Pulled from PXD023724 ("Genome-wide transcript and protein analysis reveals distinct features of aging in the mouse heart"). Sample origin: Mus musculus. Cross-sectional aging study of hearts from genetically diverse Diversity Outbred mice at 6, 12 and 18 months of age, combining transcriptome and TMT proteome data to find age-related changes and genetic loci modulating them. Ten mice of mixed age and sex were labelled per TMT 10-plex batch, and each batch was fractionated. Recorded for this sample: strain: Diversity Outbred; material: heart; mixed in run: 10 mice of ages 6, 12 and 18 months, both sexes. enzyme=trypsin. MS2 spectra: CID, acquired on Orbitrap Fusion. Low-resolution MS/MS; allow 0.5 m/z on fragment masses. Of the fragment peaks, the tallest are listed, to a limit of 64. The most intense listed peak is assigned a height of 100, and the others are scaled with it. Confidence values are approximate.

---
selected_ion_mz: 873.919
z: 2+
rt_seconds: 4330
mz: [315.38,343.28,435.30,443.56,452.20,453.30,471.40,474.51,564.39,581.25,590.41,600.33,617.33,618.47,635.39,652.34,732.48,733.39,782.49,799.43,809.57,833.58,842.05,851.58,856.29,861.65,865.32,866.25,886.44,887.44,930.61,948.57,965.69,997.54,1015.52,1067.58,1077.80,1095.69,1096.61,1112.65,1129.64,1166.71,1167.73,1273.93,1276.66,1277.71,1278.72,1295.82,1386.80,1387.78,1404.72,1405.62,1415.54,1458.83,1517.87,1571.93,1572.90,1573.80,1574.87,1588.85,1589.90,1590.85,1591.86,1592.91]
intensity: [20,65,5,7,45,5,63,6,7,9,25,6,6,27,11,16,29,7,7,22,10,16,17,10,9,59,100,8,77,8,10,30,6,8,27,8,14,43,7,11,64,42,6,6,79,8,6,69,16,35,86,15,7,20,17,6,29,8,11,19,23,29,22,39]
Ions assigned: 452.20 [y3 +M[Dioxidation]NR]; 581.25 [y4 +E]; 652.34 [y5 +A]; 799.43 [y6 +F]; 886.44 [y7 +S]; 1015.52 [y8 +E]; 1129.64 [y9 +N]; 1276.66 [y10 +F]; 1404.72 [y11 +Q]; 343.28 [b1 +[TMT6plex]-I]; 471.40 [b2 +Q]; 618.47 [b3 +F]; 732.48 [b4 +N]; 861.65 [b5 +E]; 948.57 [b6 +S]; 1095.69 [b7 +F]; 1166.71 [b8 +A]; 1295.82 [b9 +E]; 1458.83 [b10 +M[Dioxidation]]; 1572.90 [b11 +N]; 435.30 [y3-17]; 564.39 [y4-17]; 635.39 [y5-17]; 782.49 [y6-17]; 997.54 [y8-18]; 600.33 [b3-18]; 930.61 [b6-18]; 1077.80 [b7-18]; 315.38 [a1]; 443.56 [a2]; 590.41 [a3]; 833.58 [a5]; 1067.58 [a7]; 865.32 [precursor-18^2]; 453.30 [y3 M+1]; 733.39 [b4 M+1]; 887.44 [y7 M+1]; 1096.61 [b7 M+1]; 1167.73 [b8 M+1]; 1405.62 [y11 M+1]; 1573.80 [b11 M+1]
Sequence: [TMT6plex]-IQFNESFAEM[Dioxidation]NR (highly likely, 90%)
Modified residues: a TMT 6/10/11-plex tag on the N-terminus and dioxidation on M10; Calculated monoisotopic mass: 1745.8246 Da; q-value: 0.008; From protein: Cytochrome c oxidase subunit 4 isoform 1, mitochondrial (Cox4i1, P19783); Protein positions: 84-95; Order not shown by the fragments: none